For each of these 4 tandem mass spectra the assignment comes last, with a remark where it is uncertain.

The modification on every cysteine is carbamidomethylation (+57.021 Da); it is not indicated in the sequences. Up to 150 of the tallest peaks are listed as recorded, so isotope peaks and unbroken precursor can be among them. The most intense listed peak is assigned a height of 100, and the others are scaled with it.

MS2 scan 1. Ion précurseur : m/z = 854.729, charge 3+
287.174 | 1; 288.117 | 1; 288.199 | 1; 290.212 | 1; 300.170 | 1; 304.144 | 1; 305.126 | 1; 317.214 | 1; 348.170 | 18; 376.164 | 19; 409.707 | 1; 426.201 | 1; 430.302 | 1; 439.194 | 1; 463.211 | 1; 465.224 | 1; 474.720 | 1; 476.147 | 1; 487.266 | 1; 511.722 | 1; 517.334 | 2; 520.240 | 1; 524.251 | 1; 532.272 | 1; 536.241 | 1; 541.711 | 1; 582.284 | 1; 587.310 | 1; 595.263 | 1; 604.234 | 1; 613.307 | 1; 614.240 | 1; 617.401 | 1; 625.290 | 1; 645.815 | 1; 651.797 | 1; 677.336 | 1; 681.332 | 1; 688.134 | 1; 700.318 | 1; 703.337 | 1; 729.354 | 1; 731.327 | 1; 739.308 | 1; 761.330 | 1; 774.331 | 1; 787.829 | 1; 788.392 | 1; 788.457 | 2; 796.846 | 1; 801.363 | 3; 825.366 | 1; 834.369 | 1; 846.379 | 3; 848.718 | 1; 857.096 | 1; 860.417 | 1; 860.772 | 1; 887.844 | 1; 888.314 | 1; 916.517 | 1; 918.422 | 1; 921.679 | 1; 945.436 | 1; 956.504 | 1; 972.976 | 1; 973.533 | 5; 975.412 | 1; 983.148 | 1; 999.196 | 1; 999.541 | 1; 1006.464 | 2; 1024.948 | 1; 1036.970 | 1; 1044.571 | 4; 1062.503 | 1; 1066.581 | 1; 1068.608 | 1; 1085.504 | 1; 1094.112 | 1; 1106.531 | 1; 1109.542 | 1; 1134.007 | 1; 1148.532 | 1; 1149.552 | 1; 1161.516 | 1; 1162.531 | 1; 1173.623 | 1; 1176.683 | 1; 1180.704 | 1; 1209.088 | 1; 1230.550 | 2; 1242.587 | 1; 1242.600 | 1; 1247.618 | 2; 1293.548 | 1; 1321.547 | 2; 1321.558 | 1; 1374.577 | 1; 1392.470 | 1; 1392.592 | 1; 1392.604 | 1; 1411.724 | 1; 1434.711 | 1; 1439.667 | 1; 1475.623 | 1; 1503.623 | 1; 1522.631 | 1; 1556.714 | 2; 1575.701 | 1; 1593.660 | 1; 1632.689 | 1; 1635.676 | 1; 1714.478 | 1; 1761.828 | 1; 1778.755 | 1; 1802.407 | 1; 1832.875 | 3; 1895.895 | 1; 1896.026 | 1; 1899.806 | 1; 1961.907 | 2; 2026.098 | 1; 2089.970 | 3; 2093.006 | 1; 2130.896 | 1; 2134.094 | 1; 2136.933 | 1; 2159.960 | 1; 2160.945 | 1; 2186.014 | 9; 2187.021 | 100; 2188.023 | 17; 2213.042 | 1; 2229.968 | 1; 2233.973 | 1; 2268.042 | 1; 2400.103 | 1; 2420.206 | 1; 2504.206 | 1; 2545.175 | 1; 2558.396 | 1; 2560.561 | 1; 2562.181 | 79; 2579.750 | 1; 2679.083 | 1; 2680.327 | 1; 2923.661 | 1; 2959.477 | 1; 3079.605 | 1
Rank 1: [Delta:H(2)C(2)]-YWPQEAGEYAVHVLCNSEDIR
Conf.: unlikely, 35%
Not ruled out: none
What each peak is: 288.20 = y2+; 348.17 = a2+; 376.16 = b2+; 426.20 = PQEA internal; 532.27 = y4+; 788.39 = y13++; 801.36 = b6+; 848.72 = precursor-H2O+++; 1006.46 = y8+; 1036.97 = y18-NH3++; 1085.50 = y19-NH3++; 1242.59 = y10+; 1439.67 = b12-H2O+; 1556.71 = b13+; 1761.83 = y15+; 1832.88 = y16+; 1961.91 = y17+; 2089.97 = y18+; 2159.96 = b18+; 2160.95 = b18+ M+1; 2187.02 = y19+; 2188.02 = y19+ M+1; 2562.18 = precursor+

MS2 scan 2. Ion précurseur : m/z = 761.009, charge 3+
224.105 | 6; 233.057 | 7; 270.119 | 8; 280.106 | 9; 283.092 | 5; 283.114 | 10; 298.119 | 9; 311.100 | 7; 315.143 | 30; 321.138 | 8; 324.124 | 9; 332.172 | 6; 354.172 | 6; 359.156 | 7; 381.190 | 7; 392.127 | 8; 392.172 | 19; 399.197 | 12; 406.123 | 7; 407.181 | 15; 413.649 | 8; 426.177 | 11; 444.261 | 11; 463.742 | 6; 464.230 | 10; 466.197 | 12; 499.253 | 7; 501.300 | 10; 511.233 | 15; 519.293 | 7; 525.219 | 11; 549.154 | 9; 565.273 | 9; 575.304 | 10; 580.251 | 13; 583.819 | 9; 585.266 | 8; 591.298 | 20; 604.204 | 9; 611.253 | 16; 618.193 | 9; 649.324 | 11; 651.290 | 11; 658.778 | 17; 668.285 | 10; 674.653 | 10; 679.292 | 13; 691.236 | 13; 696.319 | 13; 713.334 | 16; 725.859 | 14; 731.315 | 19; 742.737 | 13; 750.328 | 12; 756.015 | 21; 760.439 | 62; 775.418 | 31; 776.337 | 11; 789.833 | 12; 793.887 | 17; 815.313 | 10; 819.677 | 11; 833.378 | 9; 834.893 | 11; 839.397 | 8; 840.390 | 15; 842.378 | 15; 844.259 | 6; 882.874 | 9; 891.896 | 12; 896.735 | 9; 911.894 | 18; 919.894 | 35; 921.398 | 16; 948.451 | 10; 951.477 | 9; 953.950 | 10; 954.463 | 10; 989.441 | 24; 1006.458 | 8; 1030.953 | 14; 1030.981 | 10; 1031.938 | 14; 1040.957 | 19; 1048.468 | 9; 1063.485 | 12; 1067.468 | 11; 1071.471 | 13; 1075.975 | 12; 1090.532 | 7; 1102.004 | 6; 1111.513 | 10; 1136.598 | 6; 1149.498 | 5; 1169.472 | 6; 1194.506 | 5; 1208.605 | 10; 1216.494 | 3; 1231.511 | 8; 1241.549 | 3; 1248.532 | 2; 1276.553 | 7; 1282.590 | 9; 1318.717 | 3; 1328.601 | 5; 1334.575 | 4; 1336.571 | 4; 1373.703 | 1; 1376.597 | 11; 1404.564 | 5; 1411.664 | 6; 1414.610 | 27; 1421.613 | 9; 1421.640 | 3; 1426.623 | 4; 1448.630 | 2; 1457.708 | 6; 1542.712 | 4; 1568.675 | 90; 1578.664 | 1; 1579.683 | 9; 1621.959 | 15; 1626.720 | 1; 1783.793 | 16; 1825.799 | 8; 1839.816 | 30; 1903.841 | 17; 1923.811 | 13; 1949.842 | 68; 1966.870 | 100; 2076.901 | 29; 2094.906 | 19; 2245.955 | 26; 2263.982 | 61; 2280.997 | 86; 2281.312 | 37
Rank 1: WQQGNVFSCSVMHEALHNH
Conf.: confident, 99%
Not ruled out: none
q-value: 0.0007
What each peak is: 270.12 = y2+; 298.12 = b2-NH3+; 315.14 = b2+; 399.20 = QGNV internal; 407.18 = y3+; 426.18 = b3-NH3+; 591.30 = y5+; 658.78 = y11-H2O++; 696.32 = b6-NH3+; 713.33 = b6+; 776.34 = y13-NH3++; 839.40 = y7-H2O+; 840.39 = y7-NH3+; 842.38 = b7-H2O+; 882.87 = y15-NH3++; 919.89 = y16++; 1006.46 = b17++; 1063.49 = b18++; 1194.51 = b10+; 1276.55 = b11-NH3+; 1334.58 = y11+; 1404.56 = y12-NH3+; 1421.61 = y12+; 1568.68 = y13+; 1949.84 = y17-NH3+; 1966.87 = y17+; 2076.90 = y18-H2O+; 2094.91 = y18+; 2281.00 = precursor+

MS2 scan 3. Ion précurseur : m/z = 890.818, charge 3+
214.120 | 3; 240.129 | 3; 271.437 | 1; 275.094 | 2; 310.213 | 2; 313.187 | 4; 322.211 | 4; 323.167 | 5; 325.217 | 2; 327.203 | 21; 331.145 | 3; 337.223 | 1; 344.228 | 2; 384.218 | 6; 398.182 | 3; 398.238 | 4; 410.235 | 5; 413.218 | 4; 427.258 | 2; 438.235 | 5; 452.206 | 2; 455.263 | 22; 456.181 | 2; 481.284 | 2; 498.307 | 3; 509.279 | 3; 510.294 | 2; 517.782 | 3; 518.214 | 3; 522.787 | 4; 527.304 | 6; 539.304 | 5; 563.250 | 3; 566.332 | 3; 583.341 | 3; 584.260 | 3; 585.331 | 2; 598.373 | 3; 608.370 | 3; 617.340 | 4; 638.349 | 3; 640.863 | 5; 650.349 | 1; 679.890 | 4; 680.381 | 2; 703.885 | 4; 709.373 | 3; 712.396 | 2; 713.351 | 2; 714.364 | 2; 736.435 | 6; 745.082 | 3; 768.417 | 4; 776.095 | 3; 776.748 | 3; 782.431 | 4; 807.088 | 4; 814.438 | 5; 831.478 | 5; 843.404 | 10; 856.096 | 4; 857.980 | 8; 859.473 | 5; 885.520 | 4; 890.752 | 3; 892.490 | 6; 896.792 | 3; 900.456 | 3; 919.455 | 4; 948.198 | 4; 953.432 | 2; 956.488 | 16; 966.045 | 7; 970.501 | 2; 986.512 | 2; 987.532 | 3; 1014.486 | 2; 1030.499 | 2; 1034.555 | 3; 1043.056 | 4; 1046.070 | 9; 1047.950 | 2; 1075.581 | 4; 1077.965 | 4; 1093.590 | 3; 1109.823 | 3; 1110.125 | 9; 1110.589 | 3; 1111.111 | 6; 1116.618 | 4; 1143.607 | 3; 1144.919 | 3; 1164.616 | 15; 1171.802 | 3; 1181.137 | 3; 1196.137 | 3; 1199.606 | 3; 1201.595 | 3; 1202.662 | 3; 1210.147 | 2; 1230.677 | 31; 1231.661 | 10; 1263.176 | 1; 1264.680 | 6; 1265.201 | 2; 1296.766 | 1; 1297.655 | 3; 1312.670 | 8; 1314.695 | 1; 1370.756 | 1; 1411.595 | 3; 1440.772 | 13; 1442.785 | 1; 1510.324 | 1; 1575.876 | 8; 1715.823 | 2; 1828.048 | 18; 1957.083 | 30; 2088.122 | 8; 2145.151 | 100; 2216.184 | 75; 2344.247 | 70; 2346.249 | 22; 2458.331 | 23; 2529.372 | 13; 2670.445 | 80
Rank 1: AAALQAGMEIGWLKPVIGSQYPLEK
Conf.: confident, 99%
Not ruled out: none
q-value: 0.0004
Species: Homo sapiens
What each peak is: 214.12 = b3+; 310.21 = PVI internal; 313.19 = ALQ internal; 327.20 = b4+; 438.24 = b5-NH3+; 455.26 = b5+; 509.28 = b6-NH3+; 517.78 = y9++; 679.89 = y12++; 714.36 = b8+; 736.44 = y13++; 843.40 = b9+; 857.98 = y15++; 956.49 = b10+; 1034.56 = y9+; 1199.61 = b12+; 1230.68 = y11+; 1264.68 = y23++; 1312.67 = b13+; 1440.77 = b14+; 1828.05 = y16+; 1957.08 = y17+; 2088.12 = y18+; 2145.15 = y19+; 2216.18 = y20+; 2344.25 = y21+; 2670.45 = precursor+

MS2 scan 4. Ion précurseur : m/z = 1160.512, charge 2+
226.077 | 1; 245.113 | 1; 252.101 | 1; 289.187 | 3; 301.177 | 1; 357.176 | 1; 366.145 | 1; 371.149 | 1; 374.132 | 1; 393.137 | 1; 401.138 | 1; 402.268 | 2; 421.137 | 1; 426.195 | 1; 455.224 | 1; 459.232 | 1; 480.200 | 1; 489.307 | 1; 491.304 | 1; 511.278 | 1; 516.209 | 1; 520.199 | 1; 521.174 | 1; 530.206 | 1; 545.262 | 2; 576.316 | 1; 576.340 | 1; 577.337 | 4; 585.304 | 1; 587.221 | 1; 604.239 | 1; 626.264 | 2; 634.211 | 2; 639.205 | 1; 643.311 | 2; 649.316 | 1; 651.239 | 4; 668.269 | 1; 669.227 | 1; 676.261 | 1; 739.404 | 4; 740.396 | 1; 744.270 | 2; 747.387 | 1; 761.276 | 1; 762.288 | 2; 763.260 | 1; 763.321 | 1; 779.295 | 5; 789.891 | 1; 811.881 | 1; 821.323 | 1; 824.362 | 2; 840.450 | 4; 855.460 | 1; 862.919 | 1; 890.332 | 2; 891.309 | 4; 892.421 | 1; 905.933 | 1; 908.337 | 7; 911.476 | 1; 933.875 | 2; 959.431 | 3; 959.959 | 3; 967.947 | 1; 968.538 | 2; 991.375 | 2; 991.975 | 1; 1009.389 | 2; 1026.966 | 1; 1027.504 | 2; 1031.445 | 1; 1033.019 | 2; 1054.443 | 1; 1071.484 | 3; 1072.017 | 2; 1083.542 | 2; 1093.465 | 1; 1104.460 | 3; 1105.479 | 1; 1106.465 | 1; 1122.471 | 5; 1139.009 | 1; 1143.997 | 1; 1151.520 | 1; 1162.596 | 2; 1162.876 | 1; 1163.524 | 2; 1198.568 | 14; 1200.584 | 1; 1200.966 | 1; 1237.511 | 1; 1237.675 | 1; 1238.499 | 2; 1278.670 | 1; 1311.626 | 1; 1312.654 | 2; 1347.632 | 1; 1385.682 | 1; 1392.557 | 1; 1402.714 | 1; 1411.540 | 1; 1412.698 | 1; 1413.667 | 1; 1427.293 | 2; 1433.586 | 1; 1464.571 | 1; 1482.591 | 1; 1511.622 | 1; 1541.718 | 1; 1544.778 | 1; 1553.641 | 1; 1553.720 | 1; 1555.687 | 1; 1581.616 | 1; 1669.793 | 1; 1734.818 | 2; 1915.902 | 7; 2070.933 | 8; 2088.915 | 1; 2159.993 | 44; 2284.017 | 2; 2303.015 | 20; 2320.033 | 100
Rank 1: SYNDGNQETLN[Deamidated]GDATYSSLAAK
Conf.: confident, 98%
Not ruled out: none
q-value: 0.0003
What each peak is: 289.19 = y3+; 402.27 = y4+; 489.31 = y5+; 576.34 = y6+; 634.21 = b6-NH3+; 651.24 = b6+; 739.40 = y7+; 761.28 = b7-H2O+; 779.30 = b7+; 840.45 = y8+; 890.33 = b8-H2O+; 891.31 = b8-NH3+; 892.42 = y17++; 908.34 = b8+; 911.48 = y9+; 991.38 = b9-H2O+; 1009.39 = b9+; 1026.97 = y20-NH3++; 1083.54 = y11+; 1104.46 = b10-H2O+; 1122.47 = b10+; 1151.52 = precursor-H2O++; 1198.57 = y12+; 1237.51 = b11+; 1311.63 = y13+; 1412.70 = y14+; 1541.72 = y15+; 1553.64 = a15+; 1581.62 = b15+; 1669.79 = y16+; 2320.03 = precursor+

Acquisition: Species sampled: Homo sapiens. The digestion used trypsin. The instrument was timsTOF Pro. Note that fragments of known charge are reported as if singly charged.